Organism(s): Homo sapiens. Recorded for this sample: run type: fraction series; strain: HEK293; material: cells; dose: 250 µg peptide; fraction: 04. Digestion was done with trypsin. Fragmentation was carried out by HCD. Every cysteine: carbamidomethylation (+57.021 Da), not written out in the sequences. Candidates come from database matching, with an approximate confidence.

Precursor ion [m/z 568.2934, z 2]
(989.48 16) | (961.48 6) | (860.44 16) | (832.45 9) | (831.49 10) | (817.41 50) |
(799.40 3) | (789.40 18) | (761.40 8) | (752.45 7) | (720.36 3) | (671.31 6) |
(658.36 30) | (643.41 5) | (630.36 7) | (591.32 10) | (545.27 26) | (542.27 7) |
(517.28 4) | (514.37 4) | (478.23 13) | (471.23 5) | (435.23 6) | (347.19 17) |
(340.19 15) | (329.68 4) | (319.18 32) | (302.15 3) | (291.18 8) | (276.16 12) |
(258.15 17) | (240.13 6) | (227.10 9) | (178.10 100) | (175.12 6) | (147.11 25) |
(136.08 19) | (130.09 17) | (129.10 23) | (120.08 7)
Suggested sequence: (+42.01)-YLPELMAEK - fairly confident
Formula: C52H82N10O16S; Calculated monoisotopic mass: 1134.5631 Da; Precursor mass error: +8.0 ppm; Explained intensity: 43%; Order not shown by the fragments: Y1-L2
Ions assigned:
129.10: y1-H2O
130.09: y1-NH3
136.08: immonium Y
147.11: y1
227.10: internal PE
258.15: y2-H2O
276.16: y2
340.19: internal LPE
347.19: y3
471.23: internal PELM
478.23: y4
542.27: internal PELMA
591.32: y5
671.31: internal PELMAE
720.36: y6
799.40: y7-H2O
817.41: y7